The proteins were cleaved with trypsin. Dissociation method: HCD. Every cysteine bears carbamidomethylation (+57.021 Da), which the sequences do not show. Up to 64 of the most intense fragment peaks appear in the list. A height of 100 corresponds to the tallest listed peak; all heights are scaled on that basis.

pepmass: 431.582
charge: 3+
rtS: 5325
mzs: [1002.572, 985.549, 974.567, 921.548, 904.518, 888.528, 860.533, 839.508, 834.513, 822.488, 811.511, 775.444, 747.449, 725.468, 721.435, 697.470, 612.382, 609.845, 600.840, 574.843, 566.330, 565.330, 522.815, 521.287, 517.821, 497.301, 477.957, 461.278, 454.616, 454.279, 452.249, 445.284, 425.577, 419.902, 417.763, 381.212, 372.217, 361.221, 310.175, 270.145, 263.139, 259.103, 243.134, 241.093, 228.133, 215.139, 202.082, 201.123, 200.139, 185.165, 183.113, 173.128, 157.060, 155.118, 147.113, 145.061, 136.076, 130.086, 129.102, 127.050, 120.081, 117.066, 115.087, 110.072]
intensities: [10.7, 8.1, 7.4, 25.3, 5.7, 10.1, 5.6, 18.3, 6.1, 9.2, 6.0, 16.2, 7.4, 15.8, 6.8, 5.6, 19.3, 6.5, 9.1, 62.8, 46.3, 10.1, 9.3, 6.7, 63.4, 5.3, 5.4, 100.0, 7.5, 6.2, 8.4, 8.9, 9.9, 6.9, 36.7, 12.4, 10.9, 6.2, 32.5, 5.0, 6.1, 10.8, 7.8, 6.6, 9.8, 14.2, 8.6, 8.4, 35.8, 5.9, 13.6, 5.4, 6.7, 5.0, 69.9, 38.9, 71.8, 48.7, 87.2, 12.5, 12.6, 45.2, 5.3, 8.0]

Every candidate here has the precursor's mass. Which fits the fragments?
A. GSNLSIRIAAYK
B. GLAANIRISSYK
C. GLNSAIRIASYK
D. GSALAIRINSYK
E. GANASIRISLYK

Which one? A, GSNLSIRIAAYK.

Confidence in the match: 0.99
Fragment ions: 147.113 y1 +K, 310.175 y2 +Y, 381.212 y3 +A, 452.249 y4 +A, 565.330 y5 +I, 721.435 y6 +R, 361.221 y6²⁺, 834.513 y7 +I, 417.763 y7²⁺, 921.548 y8 +S, 461.278 y8²⁺, 517.821 y9²⁺ +L, 574.843 y10²⁺ +N, 145.061 b2 +GS, 259.103 b3 +N, 129.102 y1-H2O, 130.086 y1-NH3, 904.518 y8-NH3, 566.330 y10-NH3²⁺, 609.845 y11-NH3²⁺, 127.050 b2-H2O, 241.093 b3-H2O, 117.066 a2, 425.577 precursor-H2O³⁺, 173.128 int. LS-CO, 183.113 int. LS-H2O, 200.139 int. NL-CO, 201.123 int. LS, 202.082 int. SN, 228.133 int. NL, 136.076 immonium Y